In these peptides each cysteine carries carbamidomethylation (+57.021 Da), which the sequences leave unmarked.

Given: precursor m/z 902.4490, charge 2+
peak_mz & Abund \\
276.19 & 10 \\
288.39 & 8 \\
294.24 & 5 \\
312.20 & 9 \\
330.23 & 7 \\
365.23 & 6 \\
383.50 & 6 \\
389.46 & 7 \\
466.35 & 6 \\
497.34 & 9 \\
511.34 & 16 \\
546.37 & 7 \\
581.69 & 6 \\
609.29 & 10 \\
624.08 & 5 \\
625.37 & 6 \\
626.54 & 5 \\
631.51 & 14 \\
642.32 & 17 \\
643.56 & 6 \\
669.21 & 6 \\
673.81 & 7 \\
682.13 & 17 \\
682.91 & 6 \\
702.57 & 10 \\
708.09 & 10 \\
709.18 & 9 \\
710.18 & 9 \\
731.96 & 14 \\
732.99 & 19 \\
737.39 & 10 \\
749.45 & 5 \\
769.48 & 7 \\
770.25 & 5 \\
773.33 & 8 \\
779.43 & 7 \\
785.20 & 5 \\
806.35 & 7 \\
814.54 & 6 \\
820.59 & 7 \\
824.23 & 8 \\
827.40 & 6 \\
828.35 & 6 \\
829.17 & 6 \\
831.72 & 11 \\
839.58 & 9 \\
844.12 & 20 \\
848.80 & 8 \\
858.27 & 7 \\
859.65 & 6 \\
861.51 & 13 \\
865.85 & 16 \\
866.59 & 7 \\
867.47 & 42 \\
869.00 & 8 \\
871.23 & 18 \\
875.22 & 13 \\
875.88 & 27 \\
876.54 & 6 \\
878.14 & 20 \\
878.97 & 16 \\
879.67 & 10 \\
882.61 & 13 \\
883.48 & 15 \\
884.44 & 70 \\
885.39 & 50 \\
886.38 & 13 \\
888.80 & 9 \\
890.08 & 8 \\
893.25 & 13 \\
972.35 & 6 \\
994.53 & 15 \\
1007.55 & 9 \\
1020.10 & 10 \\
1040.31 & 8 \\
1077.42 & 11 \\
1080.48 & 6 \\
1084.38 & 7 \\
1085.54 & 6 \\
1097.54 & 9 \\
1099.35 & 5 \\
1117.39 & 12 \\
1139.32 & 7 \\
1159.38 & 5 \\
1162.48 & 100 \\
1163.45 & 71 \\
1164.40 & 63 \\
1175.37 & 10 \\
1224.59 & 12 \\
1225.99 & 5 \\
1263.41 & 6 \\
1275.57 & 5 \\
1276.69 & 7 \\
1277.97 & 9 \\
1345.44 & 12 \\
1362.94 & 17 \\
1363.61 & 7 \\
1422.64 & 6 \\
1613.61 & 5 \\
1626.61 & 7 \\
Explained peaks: 294.24 = y2; 365.23 = y3; 466.35 = y4; 779.43 = y7; 994.53 = y9; 1162.48 = y11; 1275.57 = y12; 682.13 = y13^2; 642.32 = b6; 1224.59 = b12; 276.19 = y2-H2O; 844.12 = y16-H2O^2; 312.20 = b3-NH3; 511.34 = b5-H2O; 625.37 = b6-NH3; 1007.55 = b10-H2O; 1422.64 = b14-NH3; 1163.45 = y11 13C
Shortlist: {"VNDLSLPASQAQNTAM[+15.9949]K": "very high"}
Mods: oxidation on M16 | Elemental formula: C74H126N22O28S | Monoisotopic mass: 1802.8833 Da | Precursor mass error: +0.1 ppm | Matched intensity: 27% | Bonds covered: 9 of 16 | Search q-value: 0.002 | Species: Ceratopteris richardii

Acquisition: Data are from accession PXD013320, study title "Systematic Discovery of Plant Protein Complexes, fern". Sample origin: Ceratopteris richardii. Recorded for this sample: run type: fraction series; material: frond extract; extract: native extract, size exclusion chromatography. Proteolysis: trypsin. The instrument in this experiment was Orbitrap Fusion. Fragment m/z values are accurate only to about 0.5.